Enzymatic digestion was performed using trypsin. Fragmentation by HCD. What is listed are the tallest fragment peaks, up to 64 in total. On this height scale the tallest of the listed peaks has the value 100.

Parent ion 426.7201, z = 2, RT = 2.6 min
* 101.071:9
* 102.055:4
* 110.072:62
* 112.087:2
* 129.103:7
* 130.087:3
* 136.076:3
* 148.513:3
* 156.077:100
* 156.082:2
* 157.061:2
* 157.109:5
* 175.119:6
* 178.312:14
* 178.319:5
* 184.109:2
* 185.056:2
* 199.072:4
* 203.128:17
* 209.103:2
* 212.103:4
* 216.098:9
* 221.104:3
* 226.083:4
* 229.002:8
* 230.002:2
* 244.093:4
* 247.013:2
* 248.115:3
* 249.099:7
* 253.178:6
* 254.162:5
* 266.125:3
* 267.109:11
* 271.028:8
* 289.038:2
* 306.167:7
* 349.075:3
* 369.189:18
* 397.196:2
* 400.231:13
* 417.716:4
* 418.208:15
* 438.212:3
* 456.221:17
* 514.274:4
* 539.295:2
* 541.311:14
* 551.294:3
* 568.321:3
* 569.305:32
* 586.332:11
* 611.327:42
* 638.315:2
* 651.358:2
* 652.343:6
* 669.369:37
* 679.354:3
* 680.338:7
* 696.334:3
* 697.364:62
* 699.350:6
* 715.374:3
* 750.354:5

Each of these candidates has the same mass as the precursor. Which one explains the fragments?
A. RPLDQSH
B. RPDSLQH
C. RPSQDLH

Answer: B
The matched b and y ions number 4 for A, 7 for B and 4 for C.

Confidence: very strong, 99%
Assignments: y1 at 156.08 | b6 at 697.36 | immonium H at 110.07 | a6 at 669.37 | b5 at 569.31 | b3 at 369.19 | b4 at 456.22 | precursor-NH3++ at 418.21 | a5 at 541.31 | y2-NH3 at 267.11 | immonium Q at 101.07 | b6-NH3 at 680.34 | b2 at 254.16 | precursor-H2O++ at 417.72 | y6 at 696.33 | b6-H2O at 679.35 | y2-H2O at 266.13 | b4-H2O at 438.21 | b5-H2O at 551.29 | immonium R-NH3 at 112.09